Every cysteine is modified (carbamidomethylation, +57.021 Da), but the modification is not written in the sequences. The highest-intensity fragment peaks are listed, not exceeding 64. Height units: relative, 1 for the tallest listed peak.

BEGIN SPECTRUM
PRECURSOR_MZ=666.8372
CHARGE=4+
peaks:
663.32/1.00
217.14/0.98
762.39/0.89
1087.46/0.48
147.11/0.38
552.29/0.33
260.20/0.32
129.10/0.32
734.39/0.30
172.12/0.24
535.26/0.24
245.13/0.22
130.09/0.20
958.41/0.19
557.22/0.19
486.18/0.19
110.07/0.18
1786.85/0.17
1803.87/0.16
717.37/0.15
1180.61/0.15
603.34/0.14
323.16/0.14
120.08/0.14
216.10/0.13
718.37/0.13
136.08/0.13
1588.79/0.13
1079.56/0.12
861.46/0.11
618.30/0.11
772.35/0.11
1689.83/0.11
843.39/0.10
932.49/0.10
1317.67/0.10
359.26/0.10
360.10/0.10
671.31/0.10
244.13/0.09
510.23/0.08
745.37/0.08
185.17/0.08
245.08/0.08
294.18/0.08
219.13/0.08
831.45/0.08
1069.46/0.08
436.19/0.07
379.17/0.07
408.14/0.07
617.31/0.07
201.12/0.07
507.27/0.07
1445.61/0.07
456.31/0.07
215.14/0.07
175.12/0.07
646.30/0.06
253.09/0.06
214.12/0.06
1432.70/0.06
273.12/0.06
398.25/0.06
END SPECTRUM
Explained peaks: 110.07 imm(H), 120.08 imm(F), 129.10 y(1)-18, 130.09 y(1)-17, 147.11 y(1), 214.12 a(3), 215.14 internal-TL, 216.10 internal-NT, 245.08 internal-DE, 253.09 internal-DH, 260.20 y(2), 273.12 internal-NTG, 323.16 b(7)-18^2, 359.26 y(3), 360.10 internal-DED, 379.17 b(4), 436.19 b(5), 507.27 a(6), 535.26 b(6), 603.34 y(5), 663.32 b(7), 718.37 y(6), 734.39 a(8), 745.37 b(8)-17, 762.39 b(8), 831.45 y(7), 861.46 b(9), 932.49 y(8), 1079.56 y(9), 1180.61 y(10), 1317.67 y(11), 1432.70 y(12), 1588.79 y(14), 1689.83 y(15), 1786.85 y(16)-17, 1803.87 y(16)
What it could be:
  SGPHGVQVVNTGVDHTFTLDEDVLK, probability 99%
Molecular formula: C116H182N32O40; Theoretical neutral mass: 2663.3191 Da; Precursor mass error: +0.2 ppm; Backbone bonds with an ion: 19 of 24; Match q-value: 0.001; Protein's organism: Spodoptera frugiperda; Neutral mass: 2663.320 Da

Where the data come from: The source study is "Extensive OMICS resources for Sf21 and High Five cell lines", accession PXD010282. The study's record names Spodoptera frugiperda and Trichoplusia ni. Sample details: strain: Sf21; material: cells; extract: tryptic peptides, high pH reversed-phase prefractionated; method: MaxQuant Andromeda peak list, HCD FTMS. Digestion protease: trypsin. Note that fragments of known charge are reported as if singly charged.